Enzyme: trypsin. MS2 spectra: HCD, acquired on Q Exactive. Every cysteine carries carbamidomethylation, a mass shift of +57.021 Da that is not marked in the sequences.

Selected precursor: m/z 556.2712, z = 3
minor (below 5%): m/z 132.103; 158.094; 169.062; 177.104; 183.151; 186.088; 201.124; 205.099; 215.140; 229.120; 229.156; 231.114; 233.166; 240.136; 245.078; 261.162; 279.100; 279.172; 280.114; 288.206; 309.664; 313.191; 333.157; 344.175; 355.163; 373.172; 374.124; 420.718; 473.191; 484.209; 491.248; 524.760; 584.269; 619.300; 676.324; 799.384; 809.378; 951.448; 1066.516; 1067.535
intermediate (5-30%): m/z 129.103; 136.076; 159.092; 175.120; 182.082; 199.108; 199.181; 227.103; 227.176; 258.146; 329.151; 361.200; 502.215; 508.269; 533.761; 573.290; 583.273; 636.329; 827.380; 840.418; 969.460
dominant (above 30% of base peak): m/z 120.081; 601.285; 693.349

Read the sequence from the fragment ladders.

The precursor, m/z 556.2712 with charge state 3+, has neutral mass 1665.792 Da.

Here is the y series, read from the C-terminus and starting from water plus a proton (19.018):
y1 175.120: +156.102 = R
y2 361.200: +186.080 = W
y3 508.269: +147.069 = F
y4 636.329: +128.060 = Q
y5 693.349: +57.020 = G
y6 840.418: +147.069 = F
y7 969.460: +129.042 = E
y8 1066.516: +97.056 = P
The last y ion falls 600.28 short of MH+, which corresponds to a gap (residues unknown)

b ions, from the N-terminus, starting at a proton (1.007):
b2 258.146: +257.139 = possibly E + K, or R + T (order not shown)
b3 373.172: +115.026 = D
b4 502.215: +129.043 = E
b5 601.285: +99.070 = V
b7 827.380: +226.095 = possibly E + P (order not shown)

Result: [257.139 Da]DEVPEFGQFWR, incomplete where a mass is shown.

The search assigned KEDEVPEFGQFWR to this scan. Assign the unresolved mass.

257.139: KE, 257.138 by calculation
Peptide mass: 1665.779 Da (calculated).

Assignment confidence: firm, 99%
Ion assignments: y_1 = 175.120, y_2 = 361.200, y_3 = 508.269, y_4 = 636.329, y_5 = 693.349, y_6 = 840.418, y_7 = 969.460, y_8 = 1066.516, y_8^2 = 533.761, b_2 = 258.146, b_3 = 373.172, b_4 = 502.215, b_5 = 601.285, b_7 = 827.380, y_1-17 = 158.094, y_2-17 = 344.175, y_4-17 = 619.300, y_5-17 = 676.324, y_7-18 = 951.448, y_8-18^2 = 524.760, b_2-18 = 240.136, b_3-18 = 355.163, b_4-18 = 484.209, b_5-18 = 583.273, b_7-18 = 809.378, a_5 = 573.290, a_7 = 799.384, int. FG-28 = 177.104, int. GQ = 186.088, int. PE-28 = 199.108, int. EV-28 = 201.124, int. FG = 205.099, int. PE = 227.103, int. EV = 229.120, int. ED = 245.078, int. FGQ = 333.157, int. EDEV = 473.191, Imm-F = 120.081, Imm-W = 159.092